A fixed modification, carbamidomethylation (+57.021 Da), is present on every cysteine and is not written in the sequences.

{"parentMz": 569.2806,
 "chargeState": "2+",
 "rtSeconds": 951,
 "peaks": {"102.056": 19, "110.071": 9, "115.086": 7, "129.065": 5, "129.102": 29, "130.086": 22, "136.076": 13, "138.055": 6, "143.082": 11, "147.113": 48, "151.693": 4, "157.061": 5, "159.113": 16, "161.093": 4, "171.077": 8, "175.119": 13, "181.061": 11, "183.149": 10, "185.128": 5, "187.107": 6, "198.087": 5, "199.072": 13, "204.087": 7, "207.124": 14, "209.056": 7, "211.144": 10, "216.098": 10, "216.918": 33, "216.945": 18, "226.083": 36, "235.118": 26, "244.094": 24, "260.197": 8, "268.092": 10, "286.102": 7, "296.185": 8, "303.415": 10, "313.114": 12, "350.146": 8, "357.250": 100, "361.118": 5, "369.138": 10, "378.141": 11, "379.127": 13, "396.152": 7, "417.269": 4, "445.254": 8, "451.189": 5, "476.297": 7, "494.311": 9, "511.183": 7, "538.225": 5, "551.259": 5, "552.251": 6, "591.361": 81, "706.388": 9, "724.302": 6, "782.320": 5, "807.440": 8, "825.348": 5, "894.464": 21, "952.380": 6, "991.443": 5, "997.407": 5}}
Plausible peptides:
1) ENSTDPHPIK (0.99)
Elemental formula: C48H76N14O18; Matched intensity: 62%; Measured neutral mass: 1136.547 Da; Residues whose order the peaks leave open: E1-N2
Annotated peaks: {"147.113": "y1", "260.197": "y2", "357.250": "y3", "494.311": "y4", "591.361": "y5", "296.185": "y5^2", "706.388": "y6", "807.440": "y7", "894.464": "y8", "244.094": "b2", "991.443": "b9", "129.102": "y1-H2O", "130.086": "y1-NH3", "476.297": "y4-H2O", "226.083": "b2-H2O", "313.114": "b3-H2O", "102.056": "a1", "216.098": "a2", "183.149": "int(PI-CO)", "207.124": "int(PH-CO)", "211.144": "int(PI)", "235.118": "int(PH)", "350.146": "int(DPH)", "445.254": "int(PHPI)", "110.071": "imm. H"}

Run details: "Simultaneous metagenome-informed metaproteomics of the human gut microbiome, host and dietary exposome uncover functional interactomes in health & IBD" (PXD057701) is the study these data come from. Organisms in this study: Homo sapiens and Mus musculus. The protein sample was treated with trypsin for digestion. The technique used to fragment the peptides was HCD.